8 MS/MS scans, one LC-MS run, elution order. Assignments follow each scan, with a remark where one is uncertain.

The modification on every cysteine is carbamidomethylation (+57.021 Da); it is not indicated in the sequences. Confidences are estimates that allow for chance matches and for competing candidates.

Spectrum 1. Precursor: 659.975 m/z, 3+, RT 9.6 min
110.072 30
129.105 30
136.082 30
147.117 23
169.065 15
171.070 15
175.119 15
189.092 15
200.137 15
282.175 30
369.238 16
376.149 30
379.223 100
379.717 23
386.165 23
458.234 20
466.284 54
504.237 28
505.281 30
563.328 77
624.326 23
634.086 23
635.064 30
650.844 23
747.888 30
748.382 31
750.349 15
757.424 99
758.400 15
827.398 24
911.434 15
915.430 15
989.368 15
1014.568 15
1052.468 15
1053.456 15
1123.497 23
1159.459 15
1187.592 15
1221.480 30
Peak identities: 175.119 (y1 +R), 466.284 (y4 +PPP), 563.328 (y5 +P), 757.424 (y7 +PP), 379.223 (y7^2), 650.844 (y12^2), 747.888 (y14^2 +PP), 1221.480 (b11), 386.165 (b4-H3PO4), 1052.468 (b10-H3PO4), 1123.497 (b11-H3PO4), 376.149 (internal PDY)
Possible identities:
#1 S(+79.97)QTSPPPPDYAPPPPPPR 45%
#2 SQTS(+79.97)PPPPDYAPPPPPPR 40%
#3 other 15%
The site of the modification is ambiguous.

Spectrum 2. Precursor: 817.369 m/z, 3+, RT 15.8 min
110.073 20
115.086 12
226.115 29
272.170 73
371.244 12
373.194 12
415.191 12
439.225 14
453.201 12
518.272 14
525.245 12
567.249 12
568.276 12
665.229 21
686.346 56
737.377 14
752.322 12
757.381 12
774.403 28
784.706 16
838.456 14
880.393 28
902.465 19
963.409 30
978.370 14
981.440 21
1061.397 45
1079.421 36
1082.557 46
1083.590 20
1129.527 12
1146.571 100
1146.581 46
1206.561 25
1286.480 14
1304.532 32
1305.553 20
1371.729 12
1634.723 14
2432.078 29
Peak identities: 272.170 (y2 +PR), 371.244 (y3 +V), 518.272 (y4 +M(+15.99)), 774.403 (y6 +QQ), 902.465 (y7 +Q), 1146.571 (y9 +PF), 686.346 (y11^2 +PQ), 665.229 (b7), 978.370 (b10 +GQQ), 1079.421 (b11 +T), 1304.532 (b13 +PQ), 838.456 (y7-CH4SO), 1129.527 (y9-NH3), 567.249 (b7-H3PO4), 752.322 (b9-H3PO4), 880.393 (b10-H3PO4), 981.440 (b11-H3PO4), 1061.397 (b11-H2O), 1206.561 (b13-H3PO4), 784.706 (precursor-H3PO4^3), 415.191 (internal GQQT)
Possible identities:
#1 S(+79.97)GPGSAQGQQTPQPFQQQM(+15.99)VPR 60%
#2 SGPGS(+79.97)AQGQQTPQPFQQQM(+15.99)VPR 30%
The site of the modification is ambiguous.

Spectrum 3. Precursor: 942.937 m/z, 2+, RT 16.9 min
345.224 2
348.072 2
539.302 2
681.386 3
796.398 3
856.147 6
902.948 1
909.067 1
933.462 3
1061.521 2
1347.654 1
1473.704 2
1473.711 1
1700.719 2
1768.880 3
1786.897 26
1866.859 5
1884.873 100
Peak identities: 345.224 (y3 +GIR), 539.302 (y5 +GH), 681.386 (y7 +AA), 796.398 (y8 +D), 933.462 (y9 +H), 1061.521 (y10 +Q), 1347.654 (y13 +GTQ), 1473.704 (y15-H3PO4), 1884.873 (precursor)
Possible identities:
#1 LTVGS(+79.97)GTQQHDAAGHGIR 60%
#2 LT(+79.97)VGSGTQQHDAAGHGIR 25%
#3 other 15%
The site of the modification is ambiguous.

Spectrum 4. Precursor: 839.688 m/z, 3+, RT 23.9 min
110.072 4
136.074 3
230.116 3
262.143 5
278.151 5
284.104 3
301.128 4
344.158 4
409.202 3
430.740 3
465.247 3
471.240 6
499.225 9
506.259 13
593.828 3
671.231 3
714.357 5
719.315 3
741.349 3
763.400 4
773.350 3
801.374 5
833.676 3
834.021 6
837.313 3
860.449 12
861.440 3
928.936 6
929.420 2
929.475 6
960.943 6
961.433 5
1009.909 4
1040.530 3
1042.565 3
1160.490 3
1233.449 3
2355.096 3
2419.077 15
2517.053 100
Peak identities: 262.143 (y2 +DK), 409.202 (y3 +F), 506.259 (y4 +P), 763.400 (y6 +TR), 860.449 (y7 +P), 430.740 (y7^2), 1009.909 (y17^2), 499.225 (b4), 1233.449 (b10), 929.475 (y8-H3PO4), 465.247 (y8-H3PO4^2), 1042.565 (y9-H3PO4), 773.350 (y14-H3PO4^2), 960.943 (y17-H3PO4^2), 344.158 (b3-H2O), 833.676 (precursor-H2O^3), 834.021 (precursor-NH3^3), 714.357 (internal PTRPFD), 110.072 (imm H), 136.074 (imm Y)
Possible identities:
#1 TPYHPM(+15.99)MDEDGSLS(+79.97)PTRPFDK 99%
Chemical formula: C105H158N27O39PS2 | Order taken from the database: T1-H4, P5-D10, G11-S14, T16-R17, D20-K21

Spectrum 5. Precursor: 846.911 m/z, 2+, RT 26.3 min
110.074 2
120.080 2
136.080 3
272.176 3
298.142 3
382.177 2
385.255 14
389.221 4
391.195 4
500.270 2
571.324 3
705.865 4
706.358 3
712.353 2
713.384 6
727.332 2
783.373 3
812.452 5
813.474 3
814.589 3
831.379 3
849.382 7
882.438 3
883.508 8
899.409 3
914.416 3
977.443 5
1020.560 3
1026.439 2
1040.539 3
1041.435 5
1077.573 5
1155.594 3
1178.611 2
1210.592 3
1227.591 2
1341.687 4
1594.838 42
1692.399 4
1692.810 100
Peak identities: 272.176 (y2 +PR), 385.255 (y3 +I), 571.324 (y5 +AD), 713.384 (y7 +AA), 812.452 (y8 +V), 883.508 (y9 +A), 1020.560 (y10 +H), 1077.573 (y11 +G), 1178.611 (y12 +T), 1341.687 (y13 +Y), 705.865 (y14-H3PO4^2), 712.353 (b7-H3PO4), 783.373 (b8-H3PO4), 882.438 (b9-H3PO4), 1210.592 (b13-H3PO4), 1692.810 (precursor), 110.074 (imm H)
Possible identities:
#1 LAS(+79.97)YTGHAVAAADIPR 99%
Chemical formula: C71H114N21O25P | Order taken from the database: L1-S3, A12-D13, P15-R16

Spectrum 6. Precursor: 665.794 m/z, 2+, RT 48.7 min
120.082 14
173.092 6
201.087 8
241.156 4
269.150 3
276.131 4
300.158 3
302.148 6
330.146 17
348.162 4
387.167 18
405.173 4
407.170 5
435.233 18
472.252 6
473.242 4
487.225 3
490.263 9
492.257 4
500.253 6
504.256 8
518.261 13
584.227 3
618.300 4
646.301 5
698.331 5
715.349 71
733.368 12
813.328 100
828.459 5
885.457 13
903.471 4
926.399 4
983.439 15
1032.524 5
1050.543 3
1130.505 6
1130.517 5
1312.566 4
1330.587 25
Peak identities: 435.233 (y3 +PYR), 813.328 (y6 +PNS(+79.97)), 407.170 (y6^2), 926.399 (y7 +L), 983.439 (y8 +G), 1130.505 (y9 +F), 201.087 (b2 +EA), 348.162 (b3 +F), 405.173 (b4 +G), 518.261 (b5 +L), 504.256 (y4-H3PO4), 584.227 (y4-H2O), 618.300 (y5-H3PO4), 715.349 (y6-H3PO4), 885.457 (y8-H3PO4), 1032.524 (y9-H3PO4), 330.146 (b3-H2O), 387.167 (b4-H2O), 500.253 (b5-H2O), 173.092 (a2), 490.263 (a5), 1330.587 (precursor), 120.082 (imm F)
Possible identities:
#1 EAFGLPNS(+79.97)PYR 99%
Chemical formula: C57H84N15O20P | Order taken from the database: E1-A2, P6-S8, P9-R11

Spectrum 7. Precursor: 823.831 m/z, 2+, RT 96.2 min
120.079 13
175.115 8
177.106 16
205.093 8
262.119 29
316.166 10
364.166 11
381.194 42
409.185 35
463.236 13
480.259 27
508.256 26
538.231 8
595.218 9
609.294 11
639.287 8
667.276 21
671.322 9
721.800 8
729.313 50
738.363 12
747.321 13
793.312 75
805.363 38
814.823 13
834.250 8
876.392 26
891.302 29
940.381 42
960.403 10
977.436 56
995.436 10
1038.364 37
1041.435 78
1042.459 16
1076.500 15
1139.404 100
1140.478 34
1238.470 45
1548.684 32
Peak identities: 538.231 (y4), 667.276 (y5 +E), 891.302 (y7 +GS(+79.97)), 1038.364 (y8 +F), 1139.404 (y9 +T), 721.800 (y12^2 +GFV), 205.093 (b2 +GF), 262.119 (b3 +G), 409.185 (b4 +F), 508.256 (b5 +V), 609.294 (b6 +T), 1238.470 (b11), 793.312 (y7-H3PO4), 940.381 (y8-H3PO4), 1041.435 (y9-H3PO4), 738.363 (b7-H2O), 1140.478 (b11-H3PO4), 381.194 (a4), 480.259 (a5), 814.823 (precursor-H2O^2), 120.079 (imm F)
Possible identities:
#1 GFGFVTFGS(+79.97)EESM(+15.99)R 98%
Chemical formula: C69H100N17O26PS | Order taken from the database: G1-F2, G8-S9, S12-R14

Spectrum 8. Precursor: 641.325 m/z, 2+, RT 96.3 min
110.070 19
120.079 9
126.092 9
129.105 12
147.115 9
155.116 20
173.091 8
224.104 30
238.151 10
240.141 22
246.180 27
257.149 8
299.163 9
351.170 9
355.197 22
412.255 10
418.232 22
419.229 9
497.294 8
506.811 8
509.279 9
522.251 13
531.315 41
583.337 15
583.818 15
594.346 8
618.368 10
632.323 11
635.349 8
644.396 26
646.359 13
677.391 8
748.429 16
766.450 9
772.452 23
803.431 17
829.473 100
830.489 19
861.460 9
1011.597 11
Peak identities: 147.115 (y1 +K), 246.180 (y2 +V), 418.232 (y4 +GD), 531.315 (y5 +L), 644.396 (y6 +I), 772.452 (y7 +Q), 829.473 (y8 +G), 173.091 (b2 +AT), 355.197 (b4-H3PO4), 766.450 (b8-H3PO4), 632.323 (precursor-H2O^2), 412.255 (internal IGQI)
Possible identities:
#1 ATS(+79.97)IGQILGDVK 90%
#2 AT(+79.97)SIGQILGDVK 5%
The site of the modification is ambiguous.
Chemical formula: C52H93N14O21P | Order taken from the database: A1-T2, S3-I4, G9-D10

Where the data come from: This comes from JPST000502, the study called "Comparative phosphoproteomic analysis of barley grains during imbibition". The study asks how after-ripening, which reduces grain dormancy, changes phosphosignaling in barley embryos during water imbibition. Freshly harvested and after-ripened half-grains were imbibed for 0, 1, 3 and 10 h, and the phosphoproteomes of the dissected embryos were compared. Experimental condition: organism: Hordeum vulgare; strain: Golden Promise; material: embryo; extract: phosphopeptide enrichment (HAMMOC, titania). The peptides result from digestion with trypsin. Mass spectrometer: TripleTOF 5600.